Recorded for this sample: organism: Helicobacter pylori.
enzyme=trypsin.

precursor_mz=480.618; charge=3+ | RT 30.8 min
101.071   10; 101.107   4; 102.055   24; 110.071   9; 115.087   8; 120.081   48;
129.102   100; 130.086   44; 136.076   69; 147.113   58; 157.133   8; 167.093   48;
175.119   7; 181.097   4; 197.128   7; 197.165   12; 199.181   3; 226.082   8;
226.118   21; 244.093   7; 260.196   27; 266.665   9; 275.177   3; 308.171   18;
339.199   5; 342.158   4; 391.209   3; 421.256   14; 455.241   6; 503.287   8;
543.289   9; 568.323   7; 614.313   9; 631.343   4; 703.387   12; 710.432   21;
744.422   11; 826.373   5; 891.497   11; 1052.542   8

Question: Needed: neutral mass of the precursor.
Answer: With 1.00728 as the proton mass, (m/z − 1.00728) × 3 = 1438.832 Da.

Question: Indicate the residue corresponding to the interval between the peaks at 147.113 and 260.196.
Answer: A gap of 113.083 fits leucine or isoleucine (L/I), residue mass 113.084.

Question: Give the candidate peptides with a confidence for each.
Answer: KLIH[Carbamidomethyl]FLQNELK - 0.90

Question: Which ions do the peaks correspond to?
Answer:
129.10  y1-H2O
147.11  y1
120.08  Imm-F
130.09  y1-NH3
260.20  y2
102.06  Imm-E
421.26  internal-LIH[Carbamidomethyl]
891.50  y7
744.42  y6
101.07  Imm-Q
266.67  b4-NH3 2+
614.31  y5-NH3
110.07  Imm-H
543.29  y8 2+
503.29  y4
568.32  internal-LIH[Carbamidomethyl]F
455.24  internal-IH[Carbamidomethyl]F
101.11  a1
631.34  y5
275.18  b4 2+